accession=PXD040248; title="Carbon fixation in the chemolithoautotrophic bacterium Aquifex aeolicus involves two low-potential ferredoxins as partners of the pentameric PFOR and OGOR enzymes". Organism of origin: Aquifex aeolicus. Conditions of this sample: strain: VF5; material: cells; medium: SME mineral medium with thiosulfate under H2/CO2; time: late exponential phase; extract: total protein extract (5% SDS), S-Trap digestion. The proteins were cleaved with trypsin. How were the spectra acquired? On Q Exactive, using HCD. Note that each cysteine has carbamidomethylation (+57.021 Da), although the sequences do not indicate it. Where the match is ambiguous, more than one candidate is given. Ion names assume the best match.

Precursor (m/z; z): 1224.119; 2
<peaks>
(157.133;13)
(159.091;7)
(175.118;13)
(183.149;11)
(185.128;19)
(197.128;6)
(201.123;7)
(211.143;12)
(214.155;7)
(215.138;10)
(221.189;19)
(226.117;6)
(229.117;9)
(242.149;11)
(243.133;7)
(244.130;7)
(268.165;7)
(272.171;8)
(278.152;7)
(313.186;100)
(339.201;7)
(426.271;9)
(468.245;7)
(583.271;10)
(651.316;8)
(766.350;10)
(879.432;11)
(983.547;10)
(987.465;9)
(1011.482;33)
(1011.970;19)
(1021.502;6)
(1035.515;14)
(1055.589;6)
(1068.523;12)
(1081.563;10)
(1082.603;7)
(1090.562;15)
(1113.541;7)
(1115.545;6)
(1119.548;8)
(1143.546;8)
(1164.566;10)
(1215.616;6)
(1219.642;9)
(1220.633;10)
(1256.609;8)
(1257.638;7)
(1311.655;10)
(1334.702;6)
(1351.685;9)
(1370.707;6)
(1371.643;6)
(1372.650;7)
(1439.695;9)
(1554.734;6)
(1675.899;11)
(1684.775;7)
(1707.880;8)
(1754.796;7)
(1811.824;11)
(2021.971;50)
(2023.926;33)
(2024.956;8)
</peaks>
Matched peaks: y2 +MK = 278.152, y5 +LME = 651.316, y6 +D = 766.350, y7 +I = 879.432, y9 +GV = 1035.515, y10 +E = 1164.566, y12 +QF = 1439.695, y13 +D = 1554.734, y15 +AE = 1754.796, y16 +G = 1811.824, y18 +PL = 2021.971, y18(2+) = 1011.482, b2 +AI = 185.128, b3 +Q = 313.186, b4 +I = 426.271, a2 = 157.133, p-17(2+) = 1215.616, internal-IP-28 = 183.149, internal-ID-28 = 201.123, internal-IP = 211.143, internal-IQ-28 = 214.155, internal-ID = 229.117, internal-IQ = 242.149, internal-PLG = 268.165, internal-QIP = 339.201, internal-PLGAE = 468.245, internal-PLGAED = 583.271
Best match: AIQIPLGAEDQFEGVIDLMEMK
Est. probability: 0.99
Other possibilities: none
Modifications: none
Bond coverage: 13 of 21
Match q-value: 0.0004
Protein match: Elongation factor G (fusA, O66428)
Position in protein: 165-186
Organism: Aquifex aeolicus
Neutral mass: 2446.223 Da
Peptide ends: one end was not made by the enzyme
Residues the ladder does not order: A1-I2, P5-L6, A8-E9, Q11-F12, G14-V15, L18-E20, M21-K22